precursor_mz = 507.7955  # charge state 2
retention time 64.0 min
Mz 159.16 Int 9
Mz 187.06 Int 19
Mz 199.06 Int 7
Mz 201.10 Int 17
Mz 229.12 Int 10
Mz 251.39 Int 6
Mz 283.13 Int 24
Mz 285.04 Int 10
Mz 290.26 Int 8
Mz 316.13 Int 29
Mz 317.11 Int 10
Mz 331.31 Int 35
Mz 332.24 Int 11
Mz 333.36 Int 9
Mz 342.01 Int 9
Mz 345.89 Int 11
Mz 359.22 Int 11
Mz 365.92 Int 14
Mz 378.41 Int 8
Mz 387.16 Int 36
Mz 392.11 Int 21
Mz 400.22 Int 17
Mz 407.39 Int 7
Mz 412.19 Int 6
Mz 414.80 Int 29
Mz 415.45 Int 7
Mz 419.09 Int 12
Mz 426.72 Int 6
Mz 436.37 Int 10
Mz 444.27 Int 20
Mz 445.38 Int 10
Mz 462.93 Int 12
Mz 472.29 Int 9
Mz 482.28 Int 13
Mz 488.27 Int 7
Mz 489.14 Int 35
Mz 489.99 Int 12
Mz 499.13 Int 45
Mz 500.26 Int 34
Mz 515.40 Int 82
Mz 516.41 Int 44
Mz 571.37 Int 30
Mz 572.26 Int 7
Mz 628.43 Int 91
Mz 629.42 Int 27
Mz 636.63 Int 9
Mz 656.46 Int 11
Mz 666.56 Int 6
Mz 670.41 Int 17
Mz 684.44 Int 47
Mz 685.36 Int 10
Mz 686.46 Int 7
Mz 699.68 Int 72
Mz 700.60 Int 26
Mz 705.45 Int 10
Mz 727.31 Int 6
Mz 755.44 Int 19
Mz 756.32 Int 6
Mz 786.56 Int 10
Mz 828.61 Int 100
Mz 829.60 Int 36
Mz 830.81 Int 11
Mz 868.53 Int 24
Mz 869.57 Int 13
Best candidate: GEVVDAILAK 99%
PTMs: none
Molecular formula: C45H79N11O15
Precursor error: +0.7 ppm
Backbone bonds with an ion: 5 of 9
Source protein: 2,3-bisphosphoglycerate-independent phosphoglycerate mutase (gpmI, P39773)
Position in protein: 426-435
Precursor neutral mass: 1013.576 Da
Peptide ends: one end was not made by the enzyme
Order not fixed by the main ion series: G1-E2, V3-D5, L8-A9
Peak labels:
a2: 159.16
b2: 187.06
y3: 331.31
y8++: 414.80
y4: 444.27
a5: 472.29
b5-H2O: 482.28
prec-H2O++: 499.13
y5: 515.40
b6: 571.37
b6 iso1: 572.26
a7: 656.46
b7: 684.44
b7 iso1: 685.36
y8: 828.61
y8 iso1: 829.60
b9: 868.53
b9 iso1: 869.57

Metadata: Sample source (organism): Bacillus subtilis subsp. subtilis str. 168. Sample details: strain: 168; material: affinity pull-down eluate; extract: SDS-PAGE gel band, in-gel trypsin digest. Proteins were subjected to digestion with trypsin. Ion dissociation was performed by CID. Fragments were measured at unit resolution, so match them within 0.5 m/z.